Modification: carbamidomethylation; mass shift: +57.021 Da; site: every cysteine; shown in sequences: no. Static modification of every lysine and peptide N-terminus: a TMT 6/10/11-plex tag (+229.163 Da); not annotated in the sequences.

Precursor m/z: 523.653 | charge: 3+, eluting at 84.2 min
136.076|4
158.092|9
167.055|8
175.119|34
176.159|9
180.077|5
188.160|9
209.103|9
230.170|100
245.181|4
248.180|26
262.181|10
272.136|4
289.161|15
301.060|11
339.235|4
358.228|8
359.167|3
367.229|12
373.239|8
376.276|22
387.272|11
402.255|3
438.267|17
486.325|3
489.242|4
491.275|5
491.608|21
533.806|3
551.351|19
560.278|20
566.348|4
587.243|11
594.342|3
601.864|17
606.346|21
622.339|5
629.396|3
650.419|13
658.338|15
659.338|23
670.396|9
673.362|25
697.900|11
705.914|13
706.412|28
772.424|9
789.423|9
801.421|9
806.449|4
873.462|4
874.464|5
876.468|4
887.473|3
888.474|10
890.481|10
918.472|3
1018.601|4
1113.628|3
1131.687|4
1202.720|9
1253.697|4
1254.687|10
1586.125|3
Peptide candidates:
1. HAIVICNRK: 99%
PTMs: only the fixed ones
Calculated monoisotopic mass: 1567.9386 Da
Backbone bonds with an ion: 6 of 8
Organism: Homo sapiens
Measured neutral mass: 1567.937 Da
Peak labels: 230.170 -> intact tag | 339.235 -> a1 | 367.229 -> b1 | 376.276 -> y1 | 438.267 -> b2 | 551.351 -> b3 | 566.348 -> y7^2 | 601.864 -> y8^2 | 629.396 -> y3-17 | 650.419 -> b4 | 789.423 -> y4-17 | 806.449 -> y4 | 1018.601 -> y6 | 1131.687 -> y7 | 1202.720 -> y8

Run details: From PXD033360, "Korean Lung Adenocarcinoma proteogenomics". Derived from Homo sapiens. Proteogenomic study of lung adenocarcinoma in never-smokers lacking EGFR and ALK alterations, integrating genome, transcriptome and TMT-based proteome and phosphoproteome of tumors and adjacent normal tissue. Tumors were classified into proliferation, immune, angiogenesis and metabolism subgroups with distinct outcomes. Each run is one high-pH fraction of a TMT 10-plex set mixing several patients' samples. Sample conditions: material: lung tissue; clinical group: never-smoker lung adenocarcinoma without EGFR or ALK alteration; extract: tryptic peptides, high-pH reversed-phase fraction, global proteome; fraction: 19. Digestion protease: trypsin. Instrument = Q Exactive; fragmentation = HCD.